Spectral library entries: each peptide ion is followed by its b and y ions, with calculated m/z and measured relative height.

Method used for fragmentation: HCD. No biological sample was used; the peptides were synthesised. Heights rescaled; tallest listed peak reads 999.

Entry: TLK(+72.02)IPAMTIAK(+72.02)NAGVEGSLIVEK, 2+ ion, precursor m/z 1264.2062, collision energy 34
147.113 31 y1
215.139 96 b2
276.155 48 y2
375.224 131 y3
415.255 999 b3
488.308 72 y4
528.339 108 b4
601.392 35 y5
688.424 26 y6
745.445 110 y7
827.466 27 b15 2+
827.470 27 b7
874.488 98 y8
973.556 27 y9
1000.540 20 y19 2+
1030.578 145 y10
1101.615 89 y11
1215.658 133 y12
1415.774 107 y13
1486.811 135 y14
1599.895 31 y15
1700.943 50 y16
1831.983 23 y17

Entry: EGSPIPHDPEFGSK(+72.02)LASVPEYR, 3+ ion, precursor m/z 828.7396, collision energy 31
175.119 311 y1
187.071 55 b2
274.103 36 b3
282.642 60 y4 2+
338.182 349 y2
371.156 21 b4
411.211 60 y7 2+
417.193 102 b8 2+
467.225 71 y3
484.240 23 b5
564.278 999 y4
567.811 4 y9 2+
581.293 27 b6
603.775 7 b11 2+
632.286 43 b12 2+
663.346 209 y5
713.372 20 y12 2+
718.352 3 b7
750.378 669 y6
775.860 73 b14 2+
821.415 960 y7
832.402 26 b15 2+
833.379 72 b8
867.920 6 b16 2+
930.432 3 b9
934.499 452 y8
952.463 3 y16 2+
1000.989 134 y17 2+
1059.474 56 b10
1106.058 7 y19 2+
1134.615 52 y9
1149.574 14 y20 2+
1221.647 28 y10
1263.564 54 b12
1278.669 39 y11
1350.596 197 b13
1550.712 15 b14
1651.833 8 y14
1663.796 10 b15

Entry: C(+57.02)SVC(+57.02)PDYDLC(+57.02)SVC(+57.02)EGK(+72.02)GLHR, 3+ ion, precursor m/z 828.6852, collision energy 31
175.119 999 y1
312.178 593 y2
341.703 8 y5 2+
347.138 15 b3
434.735 25 y7 2+
482.283 511 y4
607.801 35 y10 2+
682.399 130 y5
719.249 4 b6
739.421 597 y6
801.872 159 y13 2+
868.464 250 y7
940.917 71 y15 2+
989.443 32 y16 2+
1162.509 40 y19 2+
1602.736 120 y13

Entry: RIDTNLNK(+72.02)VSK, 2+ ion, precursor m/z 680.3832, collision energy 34
147.113 308 y1
234.145 901 y2
270.192 56 b2
333.213 275 y3
385.219 363 b3
486.267 39 b4
514.280 999 b8 2+
533.329 131 y4
563.814 24 b9 2+
600.310 176 b5
607.330 32 b10 2+
647.372 76 y5
713.394 280 b6
760.456 35 y6
827.437 716 b7
874.499 38 y7
975.547 126 y8
1027.553 816 b8
1090.574 41 y9
1126.621 518 b9
1203.658 32 y10
1213.654 219 b10

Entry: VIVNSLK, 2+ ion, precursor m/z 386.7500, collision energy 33
147.113 489 y1
213.160 271 b2
260.197 279 y2
347.229 330 y3
461.272 408 y4
560.340 999 y5
673.424 257 y6

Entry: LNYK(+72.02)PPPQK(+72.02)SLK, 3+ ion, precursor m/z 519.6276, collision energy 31
147.113 999 y1
228.134 495 b2
260.197 185 y2
296.160 67 b4 2+
344.687 146 b5 2+
347.229 165 y3
386.732 71 y6 2+
391.198 308 b3
435.258 78 y7 2+
483.785 388 y8 2+
547.345 154 y4
583.843 42 y9 2+
591.314 380 b4
665.374 54 y10 2+
675.404 85 y5
688.366 119 b5
772.456 792 y6
785.419 18 b6
869.509 301 y7
882.472 47 b7
966.562 299 y8

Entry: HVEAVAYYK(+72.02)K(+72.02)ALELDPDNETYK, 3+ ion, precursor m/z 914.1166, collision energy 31
147.113 333 y1
237.135 204 b2
304.164 112 b6 2+
310.176 13 y2
366.177 111 b3
411.224 180 y3
433.698 116 y7 2+
437.214 52 b4
467.227 41 b8 2+
491.212 15 y8 2+
536.283 142 b5
540.266 190 y4
567.285 234 b9 2+
607.320 351 b6
654.309 173 y5
667.343 102 b10 2+
702.862 55 b11 2+
759.404 71 b12 2+
769.336 23 y6
770.383 453 b7
804.394 95 y13 2+
823.925 32 b13 2+
866.389 999 y7
933.446 267 b8
937.980 62 b15 2+
981.416 206 y8
1094.500 183 y9
1103.034 38 y17 2+
1133.563 511 b9
1152.568 42 y18 2+
1223.543 246 y10
1333.679 173 b10
1336.627 203 y11
1404.716 145 b11
1407.664 104 y12
1607.780 87 y13
1874.953 13 b15

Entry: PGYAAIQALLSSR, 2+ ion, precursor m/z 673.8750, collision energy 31
155.081 999 b2
175.119 524 y1
262.151 178 y2
318.145 723 b3
323.698 26 y6 2+
349.183 259 y3
389.182 522 b4
444.269 92 y8 2+
460.219 553 b5
462.267 171 y4
575.351 220 y5
646.388 252 y6
701.362 122 b7
774.447 581 y7
887.531 333 y8
958.568 721 y9
1029.605 459 y10
1192.668 74 y11
1249.690 706 y12

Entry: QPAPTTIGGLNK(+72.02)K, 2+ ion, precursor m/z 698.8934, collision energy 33
147.113 234 y1
226.119 122 b2
297.156 156 b3
347.229 275 y2
461.272 220 y3
550.819 205 y10 2+
574.356 56 y4
631.377 168 y5
688.399 999 y6
801.483 333 y7
902.531 369 y8
1003.578 165 y9
1100.631 444 y10
1171.668 247 y11
1250.674 23 b12

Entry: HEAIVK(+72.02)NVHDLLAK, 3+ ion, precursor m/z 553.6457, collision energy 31
147.113 999 y1
218.150 410 y2
226.119 83 b4 2+
267.109 558 b2
331.234 118 y3
338.146 200 b3
348.706 160 y6 2+
375.711 10 b6 2+
444.318 157 y4
451.230 371 b4
482.267 37 b8 2+
550.298 267 b5
550.796 39 b9 2+
555.319 28 y9 2+
559.345 130 y5
604.854 137 y10 2+
608.309 426 b10 2+
661.396 117 y11 2+
664.852 379 b11 2+
696.404 253 y6
696.914 142 y12 2+
721.394 126 b12 2+
750.414 77 b6
756.912 45 b13 2+
761.435 46 y13 2+
864.457 35 b7
909.515 119 y8
963.526 111 b8
1100.585 9 b9
1109.631 77 y9
1208.700 95 y10

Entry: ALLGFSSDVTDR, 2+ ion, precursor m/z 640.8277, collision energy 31
175.119 685 y1
185.128 809 b2
290.146 87 y2
298.213 70 b3
355.234 98 b4
391.194 81 y3
463.714 16 y8 2+
490.262 194 y4
548.767 33 y10 2+
589.334 93 b6
605.289 96 y5
676.366 5 b7
692.321 277 y6
779.353 580 y7
791.393 13 b8
890.462 45 b9
926.421 271 y8
983.443 999 y9
1096.527 356 y10

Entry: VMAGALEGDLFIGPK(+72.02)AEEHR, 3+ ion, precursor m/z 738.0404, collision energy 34
175.119 115 y1
231.116 214 b2
302.153 30 b3
312.178 108 y2
421.212 16 y6 2+
430.212 25 b5
441.220 68 y3
469.738 93 y7 2+
498.249 155 y8 2+
543.296 21 b6
554.791 44 y9 2+
570.263 62 y4
628.325 48 y10 2+
641.300 117 y5
672.339 11 b7
684.867 15 y11 2+
729.360 11 b8
770.891 31 y13 2+
835.413 18 y14 2+
841.416 52 y6
844.387 43 b9
891.955 17 y15 2+
938.469 343 y7
955.984 18 y17 2+
957.471 27 b10
991.503 19 y18 2+
995.490 999 y8
1104.539 19 b11
1108.575 336 y9
1255.643 381 y10
1368.727 70 y11
1483.754 21 y12
1540.775 81 y13
1669.818 34 y14

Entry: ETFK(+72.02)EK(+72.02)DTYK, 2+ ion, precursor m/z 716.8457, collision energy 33
147.113 243 y1
231.098 104 b2
310.176 142 y2
411.224 216 y3
526.251 292 y4
528.266 178 y7 2+
562.261 9 b8 2+
578.282 22 b4
601.801 124 y8 2+
652.324 15 y9 2+
707.325 32 b5
726.367 509 y5
855.409 999 y6
1055.526 608 y7
1202.594 281 y8
1303.642 20 y9